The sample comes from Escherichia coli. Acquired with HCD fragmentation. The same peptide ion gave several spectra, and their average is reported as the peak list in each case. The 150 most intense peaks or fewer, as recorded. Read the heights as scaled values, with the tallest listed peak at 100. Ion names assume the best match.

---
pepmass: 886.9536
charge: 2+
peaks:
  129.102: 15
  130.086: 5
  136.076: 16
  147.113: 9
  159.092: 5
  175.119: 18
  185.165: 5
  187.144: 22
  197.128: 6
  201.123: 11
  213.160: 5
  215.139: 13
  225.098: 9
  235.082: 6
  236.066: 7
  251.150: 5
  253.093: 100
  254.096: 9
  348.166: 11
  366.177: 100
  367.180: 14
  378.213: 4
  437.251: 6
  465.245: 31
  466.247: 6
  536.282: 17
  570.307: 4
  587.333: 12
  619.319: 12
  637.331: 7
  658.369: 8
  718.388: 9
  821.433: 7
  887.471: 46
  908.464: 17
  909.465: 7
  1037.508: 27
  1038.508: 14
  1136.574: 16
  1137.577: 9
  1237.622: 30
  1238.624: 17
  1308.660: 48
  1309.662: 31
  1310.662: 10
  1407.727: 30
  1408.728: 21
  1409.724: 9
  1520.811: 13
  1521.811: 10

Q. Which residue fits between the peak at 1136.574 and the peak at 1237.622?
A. It works out to 101.048, which fits threonine (T) (residue mass 101.048).

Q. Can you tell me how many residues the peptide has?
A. The peptide has 16 residues.

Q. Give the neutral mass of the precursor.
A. 1771.893 Da, calculated as (m/z − 1.00728) × 2.

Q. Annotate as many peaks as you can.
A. 175.119 [y(1)]; 587.333 [y(5)]; 658.369 [y(6)]; 821.433 [y(7)]; 908.464 [y(8)]; 1037.508 [y(9)]; 1136.574 [y(10)]; 1237.622 [y(11)]; 619.319 [y(11)²⁺]; 1308.660 [y(12)]; 1407.727 [y(13)]; 1520.811 [y(14)]; 253.093 [b(2)]; 366.177 [b(3)]; 465.245 [b(4)]; 536.282 [b(5)]; 637.331 [b(6)]; 570.307 [y(5)-NH3]; 235.082 [b(2)-H2O]; 348.166 [b(3)-H2O]; 718.388 [b(7)-H2O]; 225.098 [a(2)]; 437.251 [a(4)]; 185.165 [internal LV-CO]; 201.123 [internal TV]; 213.160 [internal LV]; 251.150 [internal HL]; 136.076 [imm Y]; 254.096 [b(2)+i]; 367.180 [b(3)+i]; 466.247 [b(4)+i]; 909.465 [y(8)+i]; 1038.508 [y(9)+i]; 1137.577 [y(10)+i]; 1238.624 [y(11)+i]; 1309.662 [y(12)+i]; 1310.662 [y(12)+2i]; 1408.728 [y(13)+i]; 1409.724 [y(13)+2i]; 1521.811 [y(14)+i]

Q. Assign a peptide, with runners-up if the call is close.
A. DHLVATVESYAPLMAR
Est. probability: 0.99